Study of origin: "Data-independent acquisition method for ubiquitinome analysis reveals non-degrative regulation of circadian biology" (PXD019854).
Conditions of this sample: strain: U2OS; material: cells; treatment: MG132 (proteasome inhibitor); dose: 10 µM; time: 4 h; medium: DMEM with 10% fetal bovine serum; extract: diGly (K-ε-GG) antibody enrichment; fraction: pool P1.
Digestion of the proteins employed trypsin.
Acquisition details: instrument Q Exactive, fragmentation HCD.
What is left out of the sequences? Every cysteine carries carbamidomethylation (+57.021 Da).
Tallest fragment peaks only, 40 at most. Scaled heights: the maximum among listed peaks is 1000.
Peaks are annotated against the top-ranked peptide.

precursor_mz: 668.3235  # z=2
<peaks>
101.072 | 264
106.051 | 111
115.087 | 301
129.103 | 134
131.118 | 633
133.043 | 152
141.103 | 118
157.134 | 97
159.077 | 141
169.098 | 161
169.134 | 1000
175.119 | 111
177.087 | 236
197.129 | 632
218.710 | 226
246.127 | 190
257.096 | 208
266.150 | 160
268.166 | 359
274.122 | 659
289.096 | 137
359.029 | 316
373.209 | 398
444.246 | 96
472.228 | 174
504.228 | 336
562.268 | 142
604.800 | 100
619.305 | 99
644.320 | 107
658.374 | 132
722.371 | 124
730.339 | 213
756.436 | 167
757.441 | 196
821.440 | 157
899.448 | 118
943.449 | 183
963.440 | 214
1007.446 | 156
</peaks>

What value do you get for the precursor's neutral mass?
1334.632 Da, found by subtracting 1.00728 from the m/z and multiplying the difference by 2.

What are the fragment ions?
106.05 y1, 177.09 y2, 373.21 y4, 444.25 y5, 274.12 b2, 644.32 b4, 963.44 b7, 159.08 y2-18, 899.45 b7-64, 246.13 a2, 268.17 int APV, 562.27 int K(gg)TM(ox)A, 101.07 Q immonium, 133.04 C(cam) immonium

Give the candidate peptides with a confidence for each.
LCQK(gg)TM(ox)APVAS
Confidence: 99%

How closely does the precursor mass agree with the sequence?
Calc. m/z 668.3234, error +0.1 ppm.

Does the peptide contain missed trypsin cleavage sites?
No site was missed.